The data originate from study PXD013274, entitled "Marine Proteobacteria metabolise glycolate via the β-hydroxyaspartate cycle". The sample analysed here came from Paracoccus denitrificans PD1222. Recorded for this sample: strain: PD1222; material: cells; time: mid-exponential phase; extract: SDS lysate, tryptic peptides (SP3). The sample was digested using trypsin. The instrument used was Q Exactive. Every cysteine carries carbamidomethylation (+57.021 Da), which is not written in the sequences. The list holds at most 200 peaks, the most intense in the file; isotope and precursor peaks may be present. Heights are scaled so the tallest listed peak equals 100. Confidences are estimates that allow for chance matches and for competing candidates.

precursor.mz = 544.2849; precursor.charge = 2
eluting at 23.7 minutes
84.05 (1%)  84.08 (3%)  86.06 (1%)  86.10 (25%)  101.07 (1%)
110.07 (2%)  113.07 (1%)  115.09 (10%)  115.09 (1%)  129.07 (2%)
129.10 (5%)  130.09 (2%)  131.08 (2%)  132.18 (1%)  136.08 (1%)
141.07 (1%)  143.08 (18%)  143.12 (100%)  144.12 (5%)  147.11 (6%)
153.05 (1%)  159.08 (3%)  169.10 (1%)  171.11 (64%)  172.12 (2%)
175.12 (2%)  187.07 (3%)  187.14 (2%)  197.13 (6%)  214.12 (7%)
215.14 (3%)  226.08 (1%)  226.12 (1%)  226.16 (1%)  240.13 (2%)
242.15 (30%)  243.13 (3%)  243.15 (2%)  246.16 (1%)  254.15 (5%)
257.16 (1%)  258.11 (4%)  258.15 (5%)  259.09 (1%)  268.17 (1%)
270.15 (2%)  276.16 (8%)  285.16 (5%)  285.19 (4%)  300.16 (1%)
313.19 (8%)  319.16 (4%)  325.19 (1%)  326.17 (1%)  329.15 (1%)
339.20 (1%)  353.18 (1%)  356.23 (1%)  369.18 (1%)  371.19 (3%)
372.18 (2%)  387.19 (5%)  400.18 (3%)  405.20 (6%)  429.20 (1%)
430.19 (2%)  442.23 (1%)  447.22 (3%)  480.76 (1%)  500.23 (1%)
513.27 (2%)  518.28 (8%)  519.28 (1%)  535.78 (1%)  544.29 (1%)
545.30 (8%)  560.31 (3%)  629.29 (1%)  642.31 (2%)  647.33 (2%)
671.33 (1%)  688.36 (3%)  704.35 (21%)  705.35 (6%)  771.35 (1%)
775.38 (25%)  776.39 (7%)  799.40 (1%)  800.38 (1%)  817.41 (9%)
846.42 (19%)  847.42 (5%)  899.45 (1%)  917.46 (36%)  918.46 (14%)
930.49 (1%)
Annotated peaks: y1 (147.11), y2 (276.16), y3 (405.20), y4 (518.28), y5 (647.33), y6 (704.35), y7 (775.38), y8 (846.42), y9 (917.46), b2 (171.11), b3 (242.15), b4 (313.19), y1-H2O (129.10), y1-NH3 (130.09), y2-H2O (258.15), y3-H2O (387.19), y9-H2O (899.45), a2 (143.12), a4 (285.19), prec-NH3^2+ (535.78), prec^2+ (544.29), internal-AG-CO (101.07), internal-AA-CO (115.09), internal-AG (129.07), internal-AA (143.08), internal-GE-CO (159.08), internal-GE (187.07), internal-AAA (214.12), internal-EL-CO (215.14), internal-EL (243.13), internal-AGE (258.11), internal-EE (259.09), internal-GEL (300.16), internal-AAGE (329.15), internal-AGEL (371.19), imm(E-H2O) (84.05), imm(K-NH3) (84.08), imm(L/I) (86.10), a2 isotope (144.12), b2 isotope (172.12), b3 isotope (243.15), y4 isotope (519.28), y6 isotope (705.35), y7 isotope (776.39), y8 isotope (847.42), y9 isotope (918.46)
Proposed peptide: AVAAAGELEEK, probability 99%
Modified residues: none; Monoisotopic mass: 1086.5557 Da; Precursor mass error: -0.4 ppm; Protein's organism: Paracoccus denitrificans; Observed mass: 1086.555 Da; Order not shown by the fragments: A1-V2